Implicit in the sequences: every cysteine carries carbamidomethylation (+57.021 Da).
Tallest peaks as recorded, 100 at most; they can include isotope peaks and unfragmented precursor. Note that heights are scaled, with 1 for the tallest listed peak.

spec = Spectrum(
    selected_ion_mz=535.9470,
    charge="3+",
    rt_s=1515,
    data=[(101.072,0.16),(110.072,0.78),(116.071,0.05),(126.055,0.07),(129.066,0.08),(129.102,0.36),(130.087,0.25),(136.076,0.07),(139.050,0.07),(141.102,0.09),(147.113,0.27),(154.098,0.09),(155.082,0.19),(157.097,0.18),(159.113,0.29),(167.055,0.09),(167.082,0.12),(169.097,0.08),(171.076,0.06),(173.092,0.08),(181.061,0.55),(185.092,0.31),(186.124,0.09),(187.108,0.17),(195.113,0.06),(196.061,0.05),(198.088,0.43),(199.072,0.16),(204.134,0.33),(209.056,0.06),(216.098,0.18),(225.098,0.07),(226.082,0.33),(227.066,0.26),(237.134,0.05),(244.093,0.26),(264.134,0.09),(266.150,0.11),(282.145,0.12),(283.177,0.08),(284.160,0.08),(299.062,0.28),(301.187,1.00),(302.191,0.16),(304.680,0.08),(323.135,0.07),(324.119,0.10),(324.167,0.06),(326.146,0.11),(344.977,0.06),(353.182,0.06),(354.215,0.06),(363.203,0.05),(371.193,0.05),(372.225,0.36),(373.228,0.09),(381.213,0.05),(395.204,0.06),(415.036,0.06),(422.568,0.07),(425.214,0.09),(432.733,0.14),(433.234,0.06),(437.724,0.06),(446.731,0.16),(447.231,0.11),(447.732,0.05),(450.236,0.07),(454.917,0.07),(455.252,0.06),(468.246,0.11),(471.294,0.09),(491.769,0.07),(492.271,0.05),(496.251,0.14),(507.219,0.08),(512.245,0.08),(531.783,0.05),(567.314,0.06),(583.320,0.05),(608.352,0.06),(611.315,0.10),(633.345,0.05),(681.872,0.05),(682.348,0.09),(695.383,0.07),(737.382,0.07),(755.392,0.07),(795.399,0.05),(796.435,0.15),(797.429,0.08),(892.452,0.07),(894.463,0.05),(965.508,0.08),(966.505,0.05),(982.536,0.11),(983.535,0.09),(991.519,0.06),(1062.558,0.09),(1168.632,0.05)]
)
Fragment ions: 101.072 [a1]; 110.072 [immonium H]; 129.102 [y1-H2O]; 130.087 [y1-NH3]; 141.102 [int(AP-CO)]; 147.113 [y1]; 155.082 [int(PG)]; 157.097 [int(PS-CO)]; 167.082 [int(PS-H2O)]; 169.097 [int(AP)]; 185.092 [int(PS)]; 186.124 [y2-H2O]; 187.108 [y2-NH3]; 195.113 [int(PP)]; 204.134 [y2]; 216.098 [a2]; 225.098 [int(SH)]; 226.082 [b2-H2O]; 227.066 [b2-NH3]; 237.134 [int(HV)]; 244.093 [b2]; 264.134 [int(PPS-H2O)]; 282.145 [int(PPS)]; 283.177 [y3-H2O]; 284.160 [y3-NH3]; 301.187 [y3]; 302.191 [y3 M+1]; 304.680 [y6++]; 323.135 [b3-H2O]; 324.119 [b3-NH3]; 324.167 [int(SHV)]; 326.146 [int(TSH)]; 354.215 [y4-H2O]; 371.193 [int(PSVS)]; 372.225 [y4]; 373.228 [y4 M+1]; 381.213 [int(PPSV)]; 395.204 [int(SHVA)]; 422.568 [y13+++]; 425.214 [int(VTSH)]; 454.917 [y14+++]; 455.252 [y14+++ M+1]; 468.246 [int(PPSVS)]; 471.294 [y5]; 491.769 [y10++]; 492.271 [y10++ M+1]; 507.219 [b5-H2O]; 567.314 [int(PPSVSV)]; 608.352 [y6]; 633.345 [y13++]; 681.872 [y14++]; 695.383 [y7]; 796.435 [y8]; 965.508 [y10-NH3]; 966.505 [y10-NH3 M+1]; 982.536 [y10]; 983.535 [y10 M+1]; 1168.632 [y12]
What it could be: {"QDPPSVSVTSHVAPGK": 0.99}
Chemical formula: C69H112N20O24
Mass error: +2.1 ppm
Cleavages seen: 12 of 15
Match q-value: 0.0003
Precursor neutral mass: 1604.819 Da

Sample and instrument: The sample material stems from Equus caballus. Experimental condition: material: synovial fluid; extract: native (no depletion). The peptides come from proteins digested with trypsin. Data were collected on Q Exactive.